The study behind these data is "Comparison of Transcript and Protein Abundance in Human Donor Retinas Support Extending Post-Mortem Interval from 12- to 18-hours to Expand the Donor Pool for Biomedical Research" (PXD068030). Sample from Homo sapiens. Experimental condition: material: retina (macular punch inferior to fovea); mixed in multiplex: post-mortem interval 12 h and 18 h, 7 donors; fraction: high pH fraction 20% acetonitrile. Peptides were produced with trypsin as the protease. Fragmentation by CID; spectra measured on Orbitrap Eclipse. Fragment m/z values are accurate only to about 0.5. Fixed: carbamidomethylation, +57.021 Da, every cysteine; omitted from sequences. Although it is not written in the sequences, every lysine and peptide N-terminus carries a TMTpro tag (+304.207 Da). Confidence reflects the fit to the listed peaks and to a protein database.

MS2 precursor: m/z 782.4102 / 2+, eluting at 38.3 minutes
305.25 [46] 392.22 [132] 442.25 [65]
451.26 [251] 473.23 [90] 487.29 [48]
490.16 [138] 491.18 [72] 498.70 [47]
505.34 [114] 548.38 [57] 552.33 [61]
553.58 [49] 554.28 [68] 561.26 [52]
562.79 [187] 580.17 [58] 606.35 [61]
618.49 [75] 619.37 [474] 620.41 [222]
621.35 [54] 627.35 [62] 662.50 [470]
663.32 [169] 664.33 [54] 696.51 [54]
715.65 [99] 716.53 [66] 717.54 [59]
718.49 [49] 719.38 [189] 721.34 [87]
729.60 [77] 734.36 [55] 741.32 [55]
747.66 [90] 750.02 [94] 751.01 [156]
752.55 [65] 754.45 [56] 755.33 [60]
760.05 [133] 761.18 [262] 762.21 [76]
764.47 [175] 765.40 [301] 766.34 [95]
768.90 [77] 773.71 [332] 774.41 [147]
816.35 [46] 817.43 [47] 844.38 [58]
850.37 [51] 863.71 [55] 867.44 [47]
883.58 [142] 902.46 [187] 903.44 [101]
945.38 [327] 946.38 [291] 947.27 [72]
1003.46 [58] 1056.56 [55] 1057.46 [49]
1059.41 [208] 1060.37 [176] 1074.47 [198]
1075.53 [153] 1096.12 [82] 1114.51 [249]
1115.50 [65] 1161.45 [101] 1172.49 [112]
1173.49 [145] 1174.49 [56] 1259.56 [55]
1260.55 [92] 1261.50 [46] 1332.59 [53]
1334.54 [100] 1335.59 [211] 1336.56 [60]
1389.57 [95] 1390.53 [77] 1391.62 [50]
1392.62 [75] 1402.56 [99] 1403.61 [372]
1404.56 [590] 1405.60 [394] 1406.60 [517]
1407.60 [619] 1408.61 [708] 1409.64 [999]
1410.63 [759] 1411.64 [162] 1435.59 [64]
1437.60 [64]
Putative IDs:
* SINPGETAPSMR, 99%
Mods: only the fixed ones; Calculated mass: 1562.8047 Da; Precursor error: +0.7 ppm; Share of listed intensity explained: 26%; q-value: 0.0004; From protein: Gamma-secretase subunit APH-1B (APH1B, Q8WW43); Residues: 103-114
Interpreted peaks: y_4 = 490.16 | y_5 = 561.26 | y_6 = 662.50 | y_9 = 945.38 | y_10 = 1059.41 | y_11 = 1172.49 | b_1 = 392.22 | b_2 = 505.34 | b_3 = 619.37 | b_6 = 902.46 | b_7 = 1003.46 | b_8 = 1074.47 | b_11 = 1389.57 | b_2-H2O = 487.29 | b_5-H2O = 755.33 | b_8-H2O = 1056.56 | y_4-NH3 or y_9²⁺ = 473.23 | p-H2O²⁺ = 773.71 | b_3+i = 620.41 | y_6+i = 663.32 | b_6+i = 903.44 | y_10+i = 1060.37 | b_8+i = 1075.53 | b_11+i = 1390.53